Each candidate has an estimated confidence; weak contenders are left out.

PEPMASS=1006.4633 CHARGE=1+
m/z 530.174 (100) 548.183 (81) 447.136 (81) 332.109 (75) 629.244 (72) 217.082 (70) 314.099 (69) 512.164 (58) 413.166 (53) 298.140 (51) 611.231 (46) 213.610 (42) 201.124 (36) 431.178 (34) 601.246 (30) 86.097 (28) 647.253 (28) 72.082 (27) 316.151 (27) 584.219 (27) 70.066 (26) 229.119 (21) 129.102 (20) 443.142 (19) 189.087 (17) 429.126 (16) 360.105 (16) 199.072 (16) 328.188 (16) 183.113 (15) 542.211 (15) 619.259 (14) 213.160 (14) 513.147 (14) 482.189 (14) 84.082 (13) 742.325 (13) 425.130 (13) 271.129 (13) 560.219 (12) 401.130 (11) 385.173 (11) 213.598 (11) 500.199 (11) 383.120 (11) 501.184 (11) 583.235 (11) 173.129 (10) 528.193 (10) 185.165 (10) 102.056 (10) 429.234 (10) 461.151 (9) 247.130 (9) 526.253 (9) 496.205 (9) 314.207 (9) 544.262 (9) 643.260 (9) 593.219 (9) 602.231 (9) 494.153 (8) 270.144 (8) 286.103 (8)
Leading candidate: SEDDTVLDL
How sure: secure, 99%
Runners-up: none in contention
Calculated monoisotopic mass: 1005.4502 Da; Intensity explained: 53%; Cleavages seen: 6 of 8; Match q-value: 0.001; Source protein: Ubiquitin-like domain-containing CTD phosphatase 1 (UBLCP1, Q8WVY7); Organism: Homo sapiens; Observed mass: 1005.456 Da
Identified fragments: 72.08 -> immonium V | 86.10 -> immonium L/I | 102.06 -> immonium E | 189.09 -> a2 | 217.08 -> b2 | 229.12 -> y2-H2O | 247.13 -> y2 | 298.14 -> int DTV-H2O | 314.21 -> int TVL | 316.15 -> int DTV | 328.19 -> int VLD | 332.11 -> b3 | 360.11 -> int EDD | 429.13 -> b4-H2O | 429.23 -> int DTVL | 431.18 -> int DDTV | 447.14 -> b4 | 461.15 -> int EDDT | 530.17 -> b5-H2O | 548.18 -> b5 | 619.26 -> a6 | 629.24 -> b6-H2O | 647.25 -> b6 | 742.33 -> b7-H2O

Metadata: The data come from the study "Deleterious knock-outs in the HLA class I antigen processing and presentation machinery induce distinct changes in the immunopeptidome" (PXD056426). Sample: Homo sapiens. The experiment did not involve protease digestion of the sample. Run on Q Exactive HF, fragmented with HCD.